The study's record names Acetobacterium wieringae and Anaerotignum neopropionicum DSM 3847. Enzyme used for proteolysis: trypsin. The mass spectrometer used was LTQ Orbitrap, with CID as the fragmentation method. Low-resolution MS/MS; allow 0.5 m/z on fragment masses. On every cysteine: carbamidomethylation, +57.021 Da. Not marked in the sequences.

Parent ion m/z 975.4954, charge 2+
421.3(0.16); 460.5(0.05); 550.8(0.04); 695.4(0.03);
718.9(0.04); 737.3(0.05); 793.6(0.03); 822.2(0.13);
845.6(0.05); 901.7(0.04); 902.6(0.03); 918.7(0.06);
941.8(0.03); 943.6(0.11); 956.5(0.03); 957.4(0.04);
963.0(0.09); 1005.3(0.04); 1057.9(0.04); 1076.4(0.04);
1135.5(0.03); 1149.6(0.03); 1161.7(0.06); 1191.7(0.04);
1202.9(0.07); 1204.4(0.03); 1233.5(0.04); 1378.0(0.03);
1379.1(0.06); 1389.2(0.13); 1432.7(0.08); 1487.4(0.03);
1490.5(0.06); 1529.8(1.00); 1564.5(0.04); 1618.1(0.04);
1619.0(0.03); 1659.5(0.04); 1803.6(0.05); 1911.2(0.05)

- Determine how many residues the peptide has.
  16 residues in total.

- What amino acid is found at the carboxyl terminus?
  K = lysine.

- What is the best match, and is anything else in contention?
  - M(+15.99)CIPQIDENFLLEALK (confidence 0.99)

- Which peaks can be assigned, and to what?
  b3 (421.3); y4 (460.5); y14++ (822.2); y9 (1076.4); y10 (1191.7); y12 (1432.7); b12 (1490.5); y13 (1529.8); b15 (1803.6)

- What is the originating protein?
  Branched-chain-amino-acid aminotransferase (ilvK, A0A1F2PJQ0, Acetobacterium wieringae), residues 100 to 115.

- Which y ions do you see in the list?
  y4, y9, y10, y12, y13 and y14.

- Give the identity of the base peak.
  m/z: 1529.8 | Ion: y13 | Description: the last 13 residues (PQIDENFLLEALK), charge 1+